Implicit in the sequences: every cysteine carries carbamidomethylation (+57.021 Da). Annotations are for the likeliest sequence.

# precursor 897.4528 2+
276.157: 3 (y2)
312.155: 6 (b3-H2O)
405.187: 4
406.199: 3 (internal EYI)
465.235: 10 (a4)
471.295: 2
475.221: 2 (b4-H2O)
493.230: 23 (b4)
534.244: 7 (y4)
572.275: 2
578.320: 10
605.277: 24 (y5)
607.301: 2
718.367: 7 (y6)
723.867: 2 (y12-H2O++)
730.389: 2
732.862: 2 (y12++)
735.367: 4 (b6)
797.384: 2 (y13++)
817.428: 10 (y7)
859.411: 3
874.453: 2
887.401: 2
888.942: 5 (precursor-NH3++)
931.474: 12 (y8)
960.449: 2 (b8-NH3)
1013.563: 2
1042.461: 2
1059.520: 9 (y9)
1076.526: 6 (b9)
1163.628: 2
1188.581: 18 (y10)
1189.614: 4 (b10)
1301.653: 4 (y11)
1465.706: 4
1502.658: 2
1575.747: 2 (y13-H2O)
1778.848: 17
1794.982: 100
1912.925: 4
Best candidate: LSEYIEQNVLAEEEK
Probability correct: 90%
Could also be: none found
PTMs: none
Theoretical neutral mass: 1792.8731 Da
Mass error: +10.0 ppm
Observed mass: 1792.891 Da
Residues the ladder does not order: L1-S2, E14-K15

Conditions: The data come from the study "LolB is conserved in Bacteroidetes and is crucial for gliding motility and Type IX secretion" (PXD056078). Sample organism: Flavobacterium johnsoniae. Digestion enzyme: trypsin. For these measurements the instrument was timsTOF Pro.